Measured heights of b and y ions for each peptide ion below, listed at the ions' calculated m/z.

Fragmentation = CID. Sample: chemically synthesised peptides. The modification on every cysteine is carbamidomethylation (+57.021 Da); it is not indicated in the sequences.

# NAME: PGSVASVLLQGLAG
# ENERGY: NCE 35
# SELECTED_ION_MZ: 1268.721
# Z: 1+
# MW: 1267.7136
m/z        Int.       ion
--------------------------------
412.219    5          b5
499.251    2          b6
598.320    5          b7
671.409    2          y7
711.404    16         b8
770.477    2          y8
824.488    17         b9
928.546    1          y10
952.546    48         b10
1009.568   19         b11
1122.652   59         b12
1193.689   100        b13

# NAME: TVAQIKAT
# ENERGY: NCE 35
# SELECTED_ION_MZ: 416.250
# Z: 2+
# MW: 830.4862
m/z        Int.       ion
--------------------------------
191.103    5          y2
201.123    40         b2
272.160    6          b3
316.192    9          y6^2+
319.198    6          y3
321.203    1          b6^2+
356.721    9          b7^2+
365.727    14         y7^2+
400.219    6          b4
432.282    8          y4
513.303    7          b5
560.340    9          y5
631.377    100        y6
641.398    8          b6
712.435    13         b7

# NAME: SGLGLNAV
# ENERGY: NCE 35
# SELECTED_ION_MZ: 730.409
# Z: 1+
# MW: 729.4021
m/z        Int.       ion
--------------------------------
258.145    1          b3
303.166    5          y3
315.166    5          b4
416.250    4          y4
428.250    31         b5
473.272    8          y5
542.293    25         b6
586.356    14         y6
613.330    100        b7

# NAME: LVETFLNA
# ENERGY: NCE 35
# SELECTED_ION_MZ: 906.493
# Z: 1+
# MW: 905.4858
m/z        Int.       ion
--------------------------------
317.182    2          y3
342.202    4          b3
443.250    7          b4
464.250    8          y4
565.298    15         y5
590.318    38         b5
694.341    16         y6
703.403    100        b6
793.409    2          y7
817.445    78         b7

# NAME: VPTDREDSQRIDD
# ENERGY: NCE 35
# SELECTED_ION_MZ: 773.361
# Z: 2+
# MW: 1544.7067
m/z        Int.       ion
--------------------------------
413.203    1          b4
567.263    30         y9^2+
569.304    3          b5
592.786    10         b10^2+
624.776    2          y10^2+
646.315    1          y5
649.328    6          b11^2+
675.300    4          y11^2+
698.347    11         b6
706.842    100        b12^2+
723.826    4          y12^2+
733.348    33         y6
813.374    37         b7
848.374    4          y7
977.417    2          y8
1028.464   2          b9
1133.518   2          y9

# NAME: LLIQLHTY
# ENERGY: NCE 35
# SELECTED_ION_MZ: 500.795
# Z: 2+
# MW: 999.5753
m/z        Int.       ion
--------------------------------
182.081    6          y1
227.175    42         b2
267.140    1          y4^2+
283.129    9          y2
340.259    9          b3
387.711    34         y6^2+
410.258    5          b7^2+
420.188    10         y3
444.253    5          y7^2+
468.318    9          b4
533.272    14         y4
581.402    6          b5
661.330    26         y5
718.461    10         b6
774.414    100        y6
819.509    7          b7
887.499    4          y7

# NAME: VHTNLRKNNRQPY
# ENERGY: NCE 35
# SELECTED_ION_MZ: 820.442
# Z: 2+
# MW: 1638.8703
m/z        Int.       ion
--------------------------------
237.135    11         b2
279.134    8          y2
338.182    6          b3
452.225    2          b4
538.291    3          y8^2+
539.299    3          b9^2+
563.294    14         y4
565.309    8          b5
594.833    13         y9^2+
617.350    97         b10^2+
651.855    16         y10^2+
677.337    19         y5
681.379    100        b11^2+
702.379    17         y11^2+
721.410    36         b6
729.905    17         b12^2+
770.908    13         y12^2+
791.379    30         y6
849.505    8          b7
919.474    44         y7
963.548    13         b8
1075.576   3          y8
1077.591   13         b9
1188.660   8          y9
1233.692   10         b10
1403.750   3          y11

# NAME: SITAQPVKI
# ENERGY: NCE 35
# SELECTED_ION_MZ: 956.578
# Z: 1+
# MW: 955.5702
m/z        Int.       ion
--------------------------------
302.171    2          b3
359.265    2          y3
373.208    2          b4
456.318    100        y4
501.267    6          b5
584.377    5          y5
598.320    5          b6
655.414    9          y6
697.388    21         b7
756.461    20         y7
825.483    10         b8

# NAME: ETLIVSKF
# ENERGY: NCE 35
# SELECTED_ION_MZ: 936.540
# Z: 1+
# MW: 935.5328
m/z        Int.       ion
--------------------------------
294.181    13         y2
344.182    31         b3
381.213    66         y3
457.266    80         b4
480.282    67         y4
556.334    80         b5
593.366    24         y5
643.366    54         b6
706.450    13         y6
771.461    100        b7
807.497    19         y7

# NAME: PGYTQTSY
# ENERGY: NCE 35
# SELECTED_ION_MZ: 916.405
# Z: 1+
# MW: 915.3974
m/z        Int.       ion
--------------------------------
269.113    3          y2
318.145    22         b3
370.161    8          y3
419.193    30         b4
498.219    16         y4
547.251    100        b5
599.267    19         y5
648.299    55         b6
735.331    75         b7
762.330    11         y6
819.352    6          y7

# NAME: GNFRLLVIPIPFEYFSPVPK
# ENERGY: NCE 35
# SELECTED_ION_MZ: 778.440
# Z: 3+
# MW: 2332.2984
m/z        Int.       ion
--------------------------------
244.166    32         y2
440.287    12         y4
457.285    15         b8^2+
475.241    3          b4
483.750    6          y8^2+
505.811    29         b9^2+
527.319    18         y5
562.353    29         b10^2+
588.325    3          b5
605.811    79         y10^2+
610.879    9          b11^2+
662.353    6          y11^2+
674.387    15         y6
684.414    9          b12^2+
701.409    6          b6
710.879    100        y12^2+
748.935    21         b13^2+
767.421    24         y13^2+
800.478    21         b7
816.955    6          y14^2+
830.466    12         b14^2+
837.451    12         y7
904.001    32         b15^2+
913.562    62         b8
930.039    3          y16^2+
947.517    26         b16^2+
966.493    12         y8
996.043    6          b17^2+
1010.615   6          b9
1045.577   50         b18^2+
1094.104   6          b19^2+
1123.699   53         b10
1210.614   44         y10
1420.751   12         y12

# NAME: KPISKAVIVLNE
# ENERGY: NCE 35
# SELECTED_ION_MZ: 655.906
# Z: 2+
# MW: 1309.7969
m/z        Int.       ion
--------------------------------
226.155    10         b2
262.103    32         y2
339.239    10         b3
375.187    27         y3
419.281    6          b8^2+
426.271    6          b4
468.816    23         b9^2+
474.256    19         y4
486.790    5          y9^2+
525.358    35         b10^2+
543.332    8          y10^2+
554.366    10         b5
582.379    34         b11^2+
587.340    19         y5
591.858    37         y11^2+
625.403    16         b6
686.408    8          y6
724.472    44         b7
757.445    8          y7
837.556    73         b8
885.540    5          y8
936.624    100        b9
972.572    13         y9
1049.708   71         b10
1085.656   15         y10
1163.751   3          b11
1182.709   26         y11

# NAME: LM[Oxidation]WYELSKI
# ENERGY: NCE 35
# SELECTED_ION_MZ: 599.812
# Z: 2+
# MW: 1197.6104
m/z        Int.       ion
--------------------------------
260.197    15         y2
261.127    17         b2
347.229    11         y3
447.206    12         b3
460.313    13         y4
469.753    6          y7^2+
534.265    61         b8^2+
543.270    36         y8^2+
589.356    12         y5
610.269    11         b4
739.312    16         b5
752.419    23         y6
852.396    22         b6
938.498    100        y7
939.428    69         b7
1067.523   11         b8
1085.534   5          y8